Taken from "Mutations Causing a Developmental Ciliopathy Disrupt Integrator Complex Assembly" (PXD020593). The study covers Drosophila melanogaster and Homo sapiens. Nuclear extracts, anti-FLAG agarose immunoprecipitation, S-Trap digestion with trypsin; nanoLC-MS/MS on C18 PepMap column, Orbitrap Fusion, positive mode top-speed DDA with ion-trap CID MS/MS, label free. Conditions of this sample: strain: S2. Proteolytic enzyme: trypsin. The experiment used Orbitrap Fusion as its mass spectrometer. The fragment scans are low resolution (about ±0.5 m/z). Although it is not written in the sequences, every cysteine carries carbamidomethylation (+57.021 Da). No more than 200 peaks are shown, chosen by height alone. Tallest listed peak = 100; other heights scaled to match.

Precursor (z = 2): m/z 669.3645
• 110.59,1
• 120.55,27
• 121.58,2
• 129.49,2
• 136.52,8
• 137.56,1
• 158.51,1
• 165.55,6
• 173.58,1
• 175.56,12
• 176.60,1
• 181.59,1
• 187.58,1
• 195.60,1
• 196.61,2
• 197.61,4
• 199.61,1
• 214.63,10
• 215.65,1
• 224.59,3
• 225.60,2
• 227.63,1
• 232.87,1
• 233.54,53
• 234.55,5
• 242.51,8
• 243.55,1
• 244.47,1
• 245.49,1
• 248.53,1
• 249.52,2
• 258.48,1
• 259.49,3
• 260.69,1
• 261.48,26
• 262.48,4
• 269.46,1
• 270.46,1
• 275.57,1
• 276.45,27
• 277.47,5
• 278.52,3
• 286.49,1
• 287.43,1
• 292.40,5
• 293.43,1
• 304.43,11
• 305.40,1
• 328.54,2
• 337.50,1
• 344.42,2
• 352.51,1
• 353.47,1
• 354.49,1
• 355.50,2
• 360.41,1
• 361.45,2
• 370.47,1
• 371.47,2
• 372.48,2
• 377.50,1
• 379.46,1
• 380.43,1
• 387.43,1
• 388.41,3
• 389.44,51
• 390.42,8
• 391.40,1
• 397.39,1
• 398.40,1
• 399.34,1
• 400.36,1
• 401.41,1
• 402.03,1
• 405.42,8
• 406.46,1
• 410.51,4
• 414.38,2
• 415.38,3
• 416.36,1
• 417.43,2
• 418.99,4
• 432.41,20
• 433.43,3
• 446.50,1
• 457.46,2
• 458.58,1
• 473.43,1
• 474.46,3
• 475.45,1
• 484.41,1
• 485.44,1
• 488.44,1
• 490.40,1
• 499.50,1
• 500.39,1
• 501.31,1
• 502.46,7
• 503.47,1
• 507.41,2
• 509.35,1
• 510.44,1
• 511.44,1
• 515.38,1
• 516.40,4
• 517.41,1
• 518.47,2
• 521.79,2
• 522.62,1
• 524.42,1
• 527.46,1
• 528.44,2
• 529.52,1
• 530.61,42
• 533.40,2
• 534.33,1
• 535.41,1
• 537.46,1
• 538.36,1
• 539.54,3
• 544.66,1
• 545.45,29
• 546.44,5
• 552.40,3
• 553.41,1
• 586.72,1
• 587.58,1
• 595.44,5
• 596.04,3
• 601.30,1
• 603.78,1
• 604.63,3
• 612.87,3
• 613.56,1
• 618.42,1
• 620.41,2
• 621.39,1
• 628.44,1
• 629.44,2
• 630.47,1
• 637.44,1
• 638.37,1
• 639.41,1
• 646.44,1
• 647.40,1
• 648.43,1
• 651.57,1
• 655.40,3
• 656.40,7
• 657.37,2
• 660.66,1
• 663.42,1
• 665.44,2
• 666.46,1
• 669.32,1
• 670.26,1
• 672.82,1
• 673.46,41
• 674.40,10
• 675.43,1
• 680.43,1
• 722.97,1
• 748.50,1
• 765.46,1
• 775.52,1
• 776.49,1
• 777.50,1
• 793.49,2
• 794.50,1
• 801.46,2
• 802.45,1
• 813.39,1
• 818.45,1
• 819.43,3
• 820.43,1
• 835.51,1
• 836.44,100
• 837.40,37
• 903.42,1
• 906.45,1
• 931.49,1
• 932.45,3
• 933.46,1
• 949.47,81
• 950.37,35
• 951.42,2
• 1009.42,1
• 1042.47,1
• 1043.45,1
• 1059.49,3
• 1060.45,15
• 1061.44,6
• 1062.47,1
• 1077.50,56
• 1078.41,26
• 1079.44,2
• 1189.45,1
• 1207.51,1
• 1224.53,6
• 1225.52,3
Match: IFQLYQLQER
Confidence in the match: very high
PTMs: none
Monoisotopic mass: 1336.7139 Da
Precursor error: +0.4 ppm
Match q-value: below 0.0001
Neutral mass: 1336.714 Da
Peak identities: [(136.52, "immonium Y"), (175.56, "y1"), (233.54, "a2"), (261.48, "b2"), (304.43, "y2"), (361.45, "a3"), (371.47, "b3-H2O"), (389.44, "b3"), (390.42, "b3 isotope"), (415.38, "y3-NH3"), (416.36, "y3-NH3 isotope"), (418.99, "y6++"), (432.41, "y3"), (433.43, "y3 isotope"), (474.46, "a4"), (502.46, "b4"), (503.47, "b4 isotope"), (528.44, "y4-NH3"), (529.52, "y4-NH3 isotope"), (530.61, "y8-H2O++"), (539.54, "y8++"), (545.45, "y4"), (546.44, "y4 isotope"), (655.40, "y5-H2O"), (656.40, "y5-NH3"), (657.37, "y5-NH3 isotope"), (673.46, "y5"), (674.40, "y5 isotope"), (836.44, "y6"), (837.40, "y6 isotope"), (949.47, "y7"), (950.37, "y7 isotope"), (1077.50, "y8"), (1078.41, "y8 isotope")]